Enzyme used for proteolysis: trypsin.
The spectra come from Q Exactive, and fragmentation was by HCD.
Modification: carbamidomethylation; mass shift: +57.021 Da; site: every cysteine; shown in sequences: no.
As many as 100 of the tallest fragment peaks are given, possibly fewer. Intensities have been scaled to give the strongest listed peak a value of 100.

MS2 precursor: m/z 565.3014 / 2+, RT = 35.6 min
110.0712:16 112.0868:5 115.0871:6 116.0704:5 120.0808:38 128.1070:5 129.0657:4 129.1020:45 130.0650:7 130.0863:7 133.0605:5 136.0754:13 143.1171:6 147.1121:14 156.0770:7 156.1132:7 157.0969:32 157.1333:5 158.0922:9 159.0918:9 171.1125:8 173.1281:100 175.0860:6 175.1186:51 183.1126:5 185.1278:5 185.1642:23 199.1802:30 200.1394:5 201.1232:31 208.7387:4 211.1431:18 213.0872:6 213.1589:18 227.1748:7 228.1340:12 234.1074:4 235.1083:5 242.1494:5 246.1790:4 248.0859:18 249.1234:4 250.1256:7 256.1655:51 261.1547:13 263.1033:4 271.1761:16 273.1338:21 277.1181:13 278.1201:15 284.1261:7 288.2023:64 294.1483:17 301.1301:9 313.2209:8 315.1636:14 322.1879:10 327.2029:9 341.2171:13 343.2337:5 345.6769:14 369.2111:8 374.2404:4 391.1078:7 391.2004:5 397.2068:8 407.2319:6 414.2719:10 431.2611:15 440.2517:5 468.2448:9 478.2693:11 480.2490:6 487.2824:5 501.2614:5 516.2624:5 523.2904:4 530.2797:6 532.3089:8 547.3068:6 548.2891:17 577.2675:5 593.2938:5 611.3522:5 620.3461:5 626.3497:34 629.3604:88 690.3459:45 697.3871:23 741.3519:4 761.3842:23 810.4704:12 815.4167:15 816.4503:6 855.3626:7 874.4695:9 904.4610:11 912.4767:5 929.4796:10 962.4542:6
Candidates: {"TVNWPTGLGGK": 0.99}
Molecular formula: C51H80N14O15
Calculated monoisotopic mass: 1128.5928 Da
Precursor mass error: -4.0 ppm
Cleavages seen: 8 of 10
Observed mass: 1128.588 Da
Termini: one end was not made by the enzyme
Assigned peaks: 173.1281 a2, 629.3604 y7, 129.1020 y1-H2O, 201.1232 b2, 431.2611 y5, 147.1121 y1, 315.1636 b3, 261.1547 y3, 228.1340 internal GLG, 929.4796 y9, 159.0918 imm. W, 369.2111 internal PTGL, 532.3089 y6, 130.0863 y1-NH3, 183.1126 b2-H2O, 611.3522 y7-H2O, 374.2404 y4